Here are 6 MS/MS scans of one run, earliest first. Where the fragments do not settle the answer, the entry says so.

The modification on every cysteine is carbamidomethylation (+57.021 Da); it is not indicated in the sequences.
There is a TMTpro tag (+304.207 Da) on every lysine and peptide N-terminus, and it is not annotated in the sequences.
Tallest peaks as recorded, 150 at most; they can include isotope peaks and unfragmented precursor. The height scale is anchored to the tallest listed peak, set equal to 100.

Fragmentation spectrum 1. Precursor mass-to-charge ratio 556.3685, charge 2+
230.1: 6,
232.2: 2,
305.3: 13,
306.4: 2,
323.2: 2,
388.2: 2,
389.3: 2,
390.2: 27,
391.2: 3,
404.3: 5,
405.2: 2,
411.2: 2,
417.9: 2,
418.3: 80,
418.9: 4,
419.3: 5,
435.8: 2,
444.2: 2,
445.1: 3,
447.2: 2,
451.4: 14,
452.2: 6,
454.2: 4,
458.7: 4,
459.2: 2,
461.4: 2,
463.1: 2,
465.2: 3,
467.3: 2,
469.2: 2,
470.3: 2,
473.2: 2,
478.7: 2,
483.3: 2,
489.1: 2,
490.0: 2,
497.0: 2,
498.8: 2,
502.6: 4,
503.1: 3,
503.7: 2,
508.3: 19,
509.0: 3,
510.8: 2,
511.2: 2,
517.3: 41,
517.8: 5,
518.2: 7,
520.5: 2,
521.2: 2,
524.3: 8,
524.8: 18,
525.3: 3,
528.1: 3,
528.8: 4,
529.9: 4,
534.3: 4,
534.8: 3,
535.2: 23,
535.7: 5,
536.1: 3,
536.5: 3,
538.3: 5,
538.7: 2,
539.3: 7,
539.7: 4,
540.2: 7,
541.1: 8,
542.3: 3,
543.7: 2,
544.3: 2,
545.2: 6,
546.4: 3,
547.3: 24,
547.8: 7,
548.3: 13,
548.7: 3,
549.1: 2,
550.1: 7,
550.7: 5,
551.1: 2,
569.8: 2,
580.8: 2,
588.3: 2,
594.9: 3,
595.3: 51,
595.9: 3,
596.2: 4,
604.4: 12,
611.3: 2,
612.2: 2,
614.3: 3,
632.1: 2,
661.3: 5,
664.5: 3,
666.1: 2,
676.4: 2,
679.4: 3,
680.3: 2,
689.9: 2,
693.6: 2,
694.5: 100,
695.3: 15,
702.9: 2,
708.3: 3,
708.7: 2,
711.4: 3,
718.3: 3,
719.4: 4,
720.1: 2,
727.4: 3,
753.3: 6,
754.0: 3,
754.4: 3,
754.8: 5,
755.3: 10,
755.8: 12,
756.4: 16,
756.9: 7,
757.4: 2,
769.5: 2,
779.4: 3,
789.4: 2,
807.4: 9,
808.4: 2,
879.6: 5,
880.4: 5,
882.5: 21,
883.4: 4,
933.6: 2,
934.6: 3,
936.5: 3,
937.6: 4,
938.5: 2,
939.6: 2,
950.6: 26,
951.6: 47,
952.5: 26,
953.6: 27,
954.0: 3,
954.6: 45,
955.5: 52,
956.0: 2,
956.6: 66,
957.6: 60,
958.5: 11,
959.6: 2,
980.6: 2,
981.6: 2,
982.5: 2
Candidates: no confident match

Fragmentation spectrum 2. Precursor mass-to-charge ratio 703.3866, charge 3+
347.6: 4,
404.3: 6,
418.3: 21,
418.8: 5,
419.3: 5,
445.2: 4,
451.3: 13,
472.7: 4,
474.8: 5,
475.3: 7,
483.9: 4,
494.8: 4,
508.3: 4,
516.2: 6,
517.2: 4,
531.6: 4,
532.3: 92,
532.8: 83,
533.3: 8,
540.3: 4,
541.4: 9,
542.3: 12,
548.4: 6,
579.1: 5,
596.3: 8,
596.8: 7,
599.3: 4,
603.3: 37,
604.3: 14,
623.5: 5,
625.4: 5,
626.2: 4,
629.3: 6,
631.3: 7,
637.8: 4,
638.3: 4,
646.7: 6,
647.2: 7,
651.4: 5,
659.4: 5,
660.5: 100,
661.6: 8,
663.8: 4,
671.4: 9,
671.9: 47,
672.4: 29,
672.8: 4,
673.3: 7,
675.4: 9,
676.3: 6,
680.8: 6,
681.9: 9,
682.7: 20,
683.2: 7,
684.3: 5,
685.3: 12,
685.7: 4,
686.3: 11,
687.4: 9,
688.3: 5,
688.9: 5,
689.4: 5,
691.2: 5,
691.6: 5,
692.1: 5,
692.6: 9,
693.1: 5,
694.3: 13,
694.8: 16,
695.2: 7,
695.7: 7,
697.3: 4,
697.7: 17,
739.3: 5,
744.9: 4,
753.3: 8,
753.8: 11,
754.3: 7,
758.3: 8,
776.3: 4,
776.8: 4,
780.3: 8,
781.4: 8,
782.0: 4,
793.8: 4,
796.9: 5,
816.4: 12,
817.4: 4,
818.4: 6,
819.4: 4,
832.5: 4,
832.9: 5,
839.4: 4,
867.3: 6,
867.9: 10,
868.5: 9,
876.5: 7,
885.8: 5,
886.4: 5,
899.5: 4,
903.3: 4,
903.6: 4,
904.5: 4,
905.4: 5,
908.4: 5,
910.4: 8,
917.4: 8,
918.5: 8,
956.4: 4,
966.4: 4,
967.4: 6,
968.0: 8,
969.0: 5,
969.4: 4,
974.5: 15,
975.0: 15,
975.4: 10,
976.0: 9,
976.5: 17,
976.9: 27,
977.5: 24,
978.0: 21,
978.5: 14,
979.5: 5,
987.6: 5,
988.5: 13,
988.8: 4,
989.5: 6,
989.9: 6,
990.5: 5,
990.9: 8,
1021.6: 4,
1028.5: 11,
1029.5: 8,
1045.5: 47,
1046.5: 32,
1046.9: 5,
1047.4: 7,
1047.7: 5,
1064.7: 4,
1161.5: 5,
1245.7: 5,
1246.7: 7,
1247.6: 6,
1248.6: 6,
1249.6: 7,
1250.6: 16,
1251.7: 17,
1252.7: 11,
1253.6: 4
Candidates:
  RNFILDQTNVSAAAQR: strong
Peak assignments:
418.3	b4++
445.2	y4
516.2	y5
532.3	b6++
596.3	b7++
603.3	y6
604.3	y6 M+1
694.3	a3 or y13++
697.7	parent-H2O+++
753.8	b10++
816.4	y8
867.9	b13++
917.4	y9
1045.5	y10
1046.5	y10 M+1

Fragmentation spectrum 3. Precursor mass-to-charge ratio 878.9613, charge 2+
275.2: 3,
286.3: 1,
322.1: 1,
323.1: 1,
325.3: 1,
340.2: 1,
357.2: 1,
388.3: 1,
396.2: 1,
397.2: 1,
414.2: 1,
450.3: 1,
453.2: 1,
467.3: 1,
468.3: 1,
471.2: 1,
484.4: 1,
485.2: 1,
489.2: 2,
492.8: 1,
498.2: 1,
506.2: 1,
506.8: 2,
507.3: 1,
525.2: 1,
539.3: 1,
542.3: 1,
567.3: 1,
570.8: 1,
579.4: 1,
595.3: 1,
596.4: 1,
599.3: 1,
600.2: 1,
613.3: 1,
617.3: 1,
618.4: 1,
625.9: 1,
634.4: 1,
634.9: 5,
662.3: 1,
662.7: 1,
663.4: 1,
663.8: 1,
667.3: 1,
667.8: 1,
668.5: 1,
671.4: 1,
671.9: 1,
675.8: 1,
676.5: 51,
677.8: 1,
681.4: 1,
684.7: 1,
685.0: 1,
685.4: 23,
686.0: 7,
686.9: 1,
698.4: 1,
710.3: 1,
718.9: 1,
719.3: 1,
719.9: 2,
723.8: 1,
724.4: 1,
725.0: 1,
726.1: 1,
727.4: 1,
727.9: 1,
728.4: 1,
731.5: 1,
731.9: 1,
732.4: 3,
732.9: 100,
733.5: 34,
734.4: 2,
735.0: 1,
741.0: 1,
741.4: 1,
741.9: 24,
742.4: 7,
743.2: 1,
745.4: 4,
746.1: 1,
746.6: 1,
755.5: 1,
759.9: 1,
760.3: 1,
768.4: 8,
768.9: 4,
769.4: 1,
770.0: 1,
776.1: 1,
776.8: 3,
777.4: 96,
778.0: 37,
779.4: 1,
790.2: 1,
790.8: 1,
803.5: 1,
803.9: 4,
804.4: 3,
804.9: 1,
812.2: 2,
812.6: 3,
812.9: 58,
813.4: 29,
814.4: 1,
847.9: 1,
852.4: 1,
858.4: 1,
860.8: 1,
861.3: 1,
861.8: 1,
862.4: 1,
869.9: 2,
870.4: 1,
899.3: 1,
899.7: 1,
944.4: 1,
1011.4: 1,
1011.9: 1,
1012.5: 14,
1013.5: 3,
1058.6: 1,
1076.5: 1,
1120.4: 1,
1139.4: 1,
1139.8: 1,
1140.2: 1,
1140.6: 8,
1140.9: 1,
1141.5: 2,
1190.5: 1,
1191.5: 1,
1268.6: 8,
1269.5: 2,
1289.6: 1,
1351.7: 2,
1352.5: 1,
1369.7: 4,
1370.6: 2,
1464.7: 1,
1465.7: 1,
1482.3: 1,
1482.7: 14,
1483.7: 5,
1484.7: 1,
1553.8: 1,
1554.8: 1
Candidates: none found

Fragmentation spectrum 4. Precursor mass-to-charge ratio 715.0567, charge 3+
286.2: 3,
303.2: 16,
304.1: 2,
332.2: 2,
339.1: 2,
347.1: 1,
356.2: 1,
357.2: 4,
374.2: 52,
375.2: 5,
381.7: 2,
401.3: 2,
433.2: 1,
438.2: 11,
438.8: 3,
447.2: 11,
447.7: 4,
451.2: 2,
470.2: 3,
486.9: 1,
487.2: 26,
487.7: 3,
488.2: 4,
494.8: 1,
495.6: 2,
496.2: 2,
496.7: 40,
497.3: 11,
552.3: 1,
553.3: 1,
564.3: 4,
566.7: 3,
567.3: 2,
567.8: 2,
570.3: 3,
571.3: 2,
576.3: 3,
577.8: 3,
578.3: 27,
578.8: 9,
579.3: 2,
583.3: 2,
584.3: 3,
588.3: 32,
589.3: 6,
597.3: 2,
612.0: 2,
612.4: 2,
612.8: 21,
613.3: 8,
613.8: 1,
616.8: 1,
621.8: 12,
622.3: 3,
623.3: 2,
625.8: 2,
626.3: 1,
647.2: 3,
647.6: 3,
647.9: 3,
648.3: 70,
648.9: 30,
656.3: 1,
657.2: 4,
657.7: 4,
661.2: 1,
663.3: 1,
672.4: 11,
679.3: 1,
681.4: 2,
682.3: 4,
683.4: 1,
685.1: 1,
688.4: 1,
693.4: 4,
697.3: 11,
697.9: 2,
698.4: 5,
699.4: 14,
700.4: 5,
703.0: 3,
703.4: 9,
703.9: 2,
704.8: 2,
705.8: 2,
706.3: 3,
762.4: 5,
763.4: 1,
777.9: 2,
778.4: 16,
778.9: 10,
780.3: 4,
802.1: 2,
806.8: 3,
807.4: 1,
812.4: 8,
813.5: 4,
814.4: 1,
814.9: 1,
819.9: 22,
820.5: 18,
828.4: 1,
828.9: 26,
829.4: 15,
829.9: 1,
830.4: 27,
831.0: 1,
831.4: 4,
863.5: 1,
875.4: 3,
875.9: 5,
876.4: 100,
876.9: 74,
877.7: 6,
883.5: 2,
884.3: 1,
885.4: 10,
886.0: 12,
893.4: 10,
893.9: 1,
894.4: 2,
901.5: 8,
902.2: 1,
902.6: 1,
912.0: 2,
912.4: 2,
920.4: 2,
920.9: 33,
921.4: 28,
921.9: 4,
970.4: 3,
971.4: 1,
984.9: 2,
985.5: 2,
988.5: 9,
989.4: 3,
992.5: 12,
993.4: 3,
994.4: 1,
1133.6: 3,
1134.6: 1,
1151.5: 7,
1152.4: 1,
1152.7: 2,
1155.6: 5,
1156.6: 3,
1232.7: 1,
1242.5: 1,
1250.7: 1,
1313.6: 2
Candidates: no peptide assigned

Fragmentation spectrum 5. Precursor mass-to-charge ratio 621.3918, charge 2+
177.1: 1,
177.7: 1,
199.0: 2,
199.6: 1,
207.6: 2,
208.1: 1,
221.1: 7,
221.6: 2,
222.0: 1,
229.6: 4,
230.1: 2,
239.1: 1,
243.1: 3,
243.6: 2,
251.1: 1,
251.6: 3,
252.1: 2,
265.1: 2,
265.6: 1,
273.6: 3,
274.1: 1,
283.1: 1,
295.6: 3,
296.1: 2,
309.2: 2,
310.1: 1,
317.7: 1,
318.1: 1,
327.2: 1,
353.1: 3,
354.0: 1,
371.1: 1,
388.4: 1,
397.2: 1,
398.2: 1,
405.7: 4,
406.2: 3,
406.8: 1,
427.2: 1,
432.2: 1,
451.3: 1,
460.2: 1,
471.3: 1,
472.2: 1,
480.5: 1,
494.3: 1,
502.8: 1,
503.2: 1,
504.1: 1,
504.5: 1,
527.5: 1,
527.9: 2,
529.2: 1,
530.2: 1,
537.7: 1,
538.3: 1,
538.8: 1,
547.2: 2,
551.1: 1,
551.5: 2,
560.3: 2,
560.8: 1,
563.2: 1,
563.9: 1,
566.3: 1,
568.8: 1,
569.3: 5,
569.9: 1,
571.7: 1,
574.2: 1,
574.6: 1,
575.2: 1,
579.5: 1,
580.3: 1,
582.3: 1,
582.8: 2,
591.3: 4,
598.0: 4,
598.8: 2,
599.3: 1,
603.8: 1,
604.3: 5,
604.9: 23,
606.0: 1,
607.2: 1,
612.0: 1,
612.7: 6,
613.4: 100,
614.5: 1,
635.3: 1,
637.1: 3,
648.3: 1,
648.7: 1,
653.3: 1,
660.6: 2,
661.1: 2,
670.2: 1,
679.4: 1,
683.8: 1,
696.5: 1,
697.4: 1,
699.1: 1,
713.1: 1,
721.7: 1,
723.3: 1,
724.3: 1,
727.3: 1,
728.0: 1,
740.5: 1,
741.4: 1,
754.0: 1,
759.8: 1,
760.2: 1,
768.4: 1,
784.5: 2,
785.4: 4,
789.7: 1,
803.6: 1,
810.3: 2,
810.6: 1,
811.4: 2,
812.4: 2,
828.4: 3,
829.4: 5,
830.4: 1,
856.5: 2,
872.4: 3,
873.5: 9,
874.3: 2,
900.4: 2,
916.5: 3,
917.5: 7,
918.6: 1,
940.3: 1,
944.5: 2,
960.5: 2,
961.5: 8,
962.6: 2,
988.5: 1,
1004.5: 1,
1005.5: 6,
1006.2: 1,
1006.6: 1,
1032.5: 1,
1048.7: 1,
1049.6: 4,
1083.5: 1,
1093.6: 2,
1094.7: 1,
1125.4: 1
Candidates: none found

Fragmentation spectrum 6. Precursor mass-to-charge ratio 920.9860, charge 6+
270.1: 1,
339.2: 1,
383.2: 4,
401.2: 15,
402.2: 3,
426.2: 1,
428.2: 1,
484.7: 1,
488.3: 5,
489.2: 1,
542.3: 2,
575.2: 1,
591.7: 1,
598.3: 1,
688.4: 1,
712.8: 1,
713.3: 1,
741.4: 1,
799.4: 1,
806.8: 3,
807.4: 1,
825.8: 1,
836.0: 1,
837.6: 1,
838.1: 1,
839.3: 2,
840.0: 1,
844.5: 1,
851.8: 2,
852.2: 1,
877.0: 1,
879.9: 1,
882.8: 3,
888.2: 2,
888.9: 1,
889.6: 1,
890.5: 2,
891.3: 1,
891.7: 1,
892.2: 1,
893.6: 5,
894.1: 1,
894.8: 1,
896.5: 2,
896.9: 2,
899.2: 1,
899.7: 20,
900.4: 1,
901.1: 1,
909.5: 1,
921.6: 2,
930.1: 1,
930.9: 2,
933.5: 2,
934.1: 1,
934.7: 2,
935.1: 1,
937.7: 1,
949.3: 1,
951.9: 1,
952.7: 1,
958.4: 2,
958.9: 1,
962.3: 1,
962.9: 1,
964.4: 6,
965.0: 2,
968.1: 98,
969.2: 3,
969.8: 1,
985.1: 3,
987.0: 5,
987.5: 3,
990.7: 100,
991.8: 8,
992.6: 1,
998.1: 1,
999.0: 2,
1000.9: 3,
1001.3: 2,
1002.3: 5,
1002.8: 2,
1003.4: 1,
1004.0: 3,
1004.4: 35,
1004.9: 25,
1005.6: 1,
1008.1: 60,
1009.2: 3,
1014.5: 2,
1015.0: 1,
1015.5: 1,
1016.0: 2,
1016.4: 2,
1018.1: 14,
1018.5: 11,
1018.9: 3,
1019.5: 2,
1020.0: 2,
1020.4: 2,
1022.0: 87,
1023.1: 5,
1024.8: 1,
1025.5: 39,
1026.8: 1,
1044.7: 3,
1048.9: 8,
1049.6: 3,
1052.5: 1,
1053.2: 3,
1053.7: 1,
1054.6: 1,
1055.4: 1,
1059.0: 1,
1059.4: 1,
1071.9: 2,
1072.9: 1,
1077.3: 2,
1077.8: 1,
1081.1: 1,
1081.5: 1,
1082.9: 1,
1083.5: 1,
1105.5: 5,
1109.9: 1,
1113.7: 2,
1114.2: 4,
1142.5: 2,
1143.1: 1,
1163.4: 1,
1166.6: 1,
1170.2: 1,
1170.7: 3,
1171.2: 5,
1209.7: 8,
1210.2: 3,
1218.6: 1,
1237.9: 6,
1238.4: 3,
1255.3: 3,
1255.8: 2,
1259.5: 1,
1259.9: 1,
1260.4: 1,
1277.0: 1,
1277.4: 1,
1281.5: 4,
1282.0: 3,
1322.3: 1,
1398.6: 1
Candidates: unidentified

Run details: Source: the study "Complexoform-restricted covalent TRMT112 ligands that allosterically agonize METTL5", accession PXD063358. Source species: Homo sapiens. Sample details: strain: Ramos; material: cells; extract: streptavidin enrichment of probe-labelled proteins (protein-directed ABPP); method: TMT multiplex, MS3, Orbitrap; multiplexed conditions: DMSO or competitors FWG-1A, FWG-1B, FWG-2A, FWG-2B (50 µM, 3 h) followed by alkyne probes FWG-3A, FWG-3B, FWG-4A, FWG-4B (10 µM, 1 h); fraction: 09. The sample was digested using trypsin. Fragmented by CID. The fragment scans are low resolution (about ±0.5 m/z).